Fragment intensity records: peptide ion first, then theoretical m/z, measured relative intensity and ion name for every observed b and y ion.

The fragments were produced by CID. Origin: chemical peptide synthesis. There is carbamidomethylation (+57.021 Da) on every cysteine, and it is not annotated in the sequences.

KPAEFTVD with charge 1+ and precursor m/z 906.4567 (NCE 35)
426.235 5 b4
573.303 17 b5
610.272 3 y5
674.351 17 b6
681.309 3 y6
773.419 100 b7
778.362 9 y7

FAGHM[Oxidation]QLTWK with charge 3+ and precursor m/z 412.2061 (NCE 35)
147.113 2 y1
219.113 15 b2
276.134 2 b3
333.192 2 y2
344.647 2 b6 2+
401.189 6 b7 2+
434.240 11 y3
451.713 1 b8 2+
480.242 7 y7 2+
508.753 100 y8 2+
544.753 53 b9 2+
547.324 5 y4
560.229 1 b5
675.382 1 y5
822.418 3 y6

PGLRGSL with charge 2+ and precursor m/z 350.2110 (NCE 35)
132.102 7 y1
155.081 13 b2
212.637 3 b4 2+
219.134 2 y2
241.148 2 b5 2+
268.166 3 b3
276.155 7 y3
284.664 22 b6 2+
424.267 7 b4
432.257 9 y4
481.288 4 b5
545.341 30 y5
568.320 12 b6
602.362 100 y6

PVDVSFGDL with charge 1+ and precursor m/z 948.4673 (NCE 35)
312.155 19 b3
411.224 22 b4
451.219 4 y4
498.256 20 b5
538.251 11 y5
637.319 7 y6
645.324 19 b6
702.346 10 b7
752.346 8 y7
817.373 100 b8
851.415 2 y8

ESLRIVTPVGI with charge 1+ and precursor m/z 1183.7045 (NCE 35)
385.245 8 y4
486.292 26 y5
599.351 3 b5
698.445 10 y7
799.467 15 b7
854.546 6 y8
896.520 3 b8
967.630 28 y9
995.588 10 b9
1052.610 100 b10
1054.662 98 y10

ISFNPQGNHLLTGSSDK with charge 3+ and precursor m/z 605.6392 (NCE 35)
201.123 4 b2
262.140 3 y2
349.172 2 y3
462.235 5 b4
493.225 2 y5
498.238 1 b9 2+
536.275 1 y10 2+
554.780 2 b10 2+
564.786 3 y11 2+
594.273 9 y6
628.815 3 y12 2+
677.341 43 y13 2+
707.357 5 y7
734.363 28 y14 2+
744.367 1 b7
807.897 100 y15 2+
820.441 2 y8
834.902 1 b16 2+
851.413 53 y16 2+

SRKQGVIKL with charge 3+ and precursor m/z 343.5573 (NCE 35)
130.602 3 y2 2+
132.102 26 y1
244.140 9 b2
250.651 14 b4 2+
260.197 14 y2
279.161 3 b5 2+
328.696 40 b6 2+
329.218 11 y6 2+
372.235 46 b3
373.281 29 y3
385.238 26 b7 2+
393.266 14 y7 2+
449.285 100 b8 2+
472.349 6 y4
500.294 3 b4
529.371 23 y5
656.384 9 b6
769.468 9 b7

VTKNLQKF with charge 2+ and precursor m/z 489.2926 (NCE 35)
166.086 12 y1
201.123 22 b2
278.676 35 b5 2+
294.181 40 y2
329.218 12 b3
342.706 5 b6 2+
389.235 92 y6 2+
406.753 75 b7 2+
422.240 15 y3
439.758 100 y7 2+
443.261 10 b4
535.324 10 y4
556.345 18 b5
649.367 60 y5
684.404 88 b6
777.462 50 y6
812.499 20 b7
878.509 10 y7

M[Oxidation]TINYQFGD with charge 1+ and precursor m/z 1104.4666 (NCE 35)
338.135 1 y3
362.174 4 b3
466.193 14 y4
476.217 11 b4
629.257 14 y5
639.281 66 b5
743.299 45 y6
767.339 74 b6
856.384 27 y7
914.408 100 b7
957.431 7 y8
971.429 44 b8

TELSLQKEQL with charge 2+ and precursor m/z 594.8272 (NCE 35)
231.098 25 b2
260.160 6 y2
344.182 13 b3
389.203 2 y3
431.214 8 b4
465.251 9 b8 2+
479.782 18 y8 2+
517.298 23 y4
529.280 100 b9 2+
544.298 10 b5
645.357 30 y5
672.356 15 b6
758.441 16 y6
800.451 7 b7
845.473 30 y7
929.494 27 b8
958.557 25 y8
1057.552 6 b9

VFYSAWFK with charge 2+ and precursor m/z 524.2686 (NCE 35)
247.144 23 b2
294.181 1 y2
401.200 2 y6 2+
410.207 4 b3
474.734 3 y7 2+
480.261 3 y3
497.239 2 b4
551.298 4 y4
638.330 13 y5
801.393 100 y6
901.424 1 b7
948.461 5 y7

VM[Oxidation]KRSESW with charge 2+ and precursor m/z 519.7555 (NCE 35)
205.097 43 y1
292.129 57 y2
332.656 29 y5 2+
374.195 29 b6 2+
396.704 29 y6 2+
417.711 100 b7 2+
470.221 86 y7 2+
664.305 43 y5
747.382 57 b6
792.400 86 y6
834.414 29 b7

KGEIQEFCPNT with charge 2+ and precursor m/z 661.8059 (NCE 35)
331.161 35 y3
428.250 5 b4
491.192 25 y4
496.729 5 b8 2+
545.255 11 b9 2+
556.309 6 b5
602.277 86 b10 2+
638.260 8 y5
685.352 8 b6
767.303 6 y6
832.420 31 b7
895.361 5 y7
992.451 100 b8
1089.503 5 b9